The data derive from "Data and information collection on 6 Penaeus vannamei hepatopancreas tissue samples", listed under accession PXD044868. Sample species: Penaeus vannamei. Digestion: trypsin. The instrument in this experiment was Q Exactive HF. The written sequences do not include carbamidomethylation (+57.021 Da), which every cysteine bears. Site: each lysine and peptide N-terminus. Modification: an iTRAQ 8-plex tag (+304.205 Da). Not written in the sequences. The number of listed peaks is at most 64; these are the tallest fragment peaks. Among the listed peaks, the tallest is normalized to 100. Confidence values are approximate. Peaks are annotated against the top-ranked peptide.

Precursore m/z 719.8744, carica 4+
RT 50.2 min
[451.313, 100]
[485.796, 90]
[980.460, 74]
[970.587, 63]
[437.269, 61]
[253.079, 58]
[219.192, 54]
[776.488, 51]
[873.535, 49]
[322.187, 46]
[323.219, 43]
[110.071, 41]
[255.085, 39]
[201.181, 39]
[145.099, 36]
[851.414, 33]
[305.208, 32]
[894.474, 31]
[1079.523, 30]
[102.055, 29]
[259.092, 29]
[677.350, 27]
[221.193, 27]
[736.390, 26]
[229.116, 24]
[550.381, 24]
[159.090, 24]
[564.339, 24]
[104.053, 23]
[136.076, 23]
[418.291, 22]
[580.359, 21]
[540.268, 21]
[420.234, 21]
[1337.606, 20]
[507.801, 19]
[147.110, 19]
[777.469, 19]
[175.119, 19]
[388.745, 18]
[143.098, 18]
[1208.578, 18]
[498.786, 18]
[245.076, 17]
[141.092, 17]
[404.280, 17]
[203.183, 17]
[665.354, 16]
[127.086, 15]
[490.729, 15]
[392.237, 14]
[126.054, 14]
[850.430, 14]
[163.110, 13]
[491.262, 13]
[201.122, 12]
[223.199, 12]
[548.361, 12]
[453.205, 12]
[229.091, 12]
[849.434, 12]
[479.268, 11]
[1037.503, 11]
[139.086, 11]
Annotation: y_1 = 451.31, y_2 = 580.36, y_4 = 776.49, y_4++ = 388.75, y_5 = 873.54, y_5++ = 437.27, y_6 = 970.59, y_6++ = 485.80, b_2 = 479.27, b_3 = 665.35, b_4 = 736.39, b_5 = 851.41, b_6 = 980.46, b_7 = 1079.52, b_8 = 1208.58, b_9 = 1337.61, internal-GGN = 229.09, immonium E = 102.06, immonium W = 159.09
Candidate peptides:
1) SSWADEVEEVEGGNLPPPVEK: 99%
Precursor mass error: -0.6 ppm
Matched intensity: 42%
Backbone bonds with an ion: 13 of 20
Protein's organism: Penaeus vannamei
Measured neutral mass: 2875.468 Da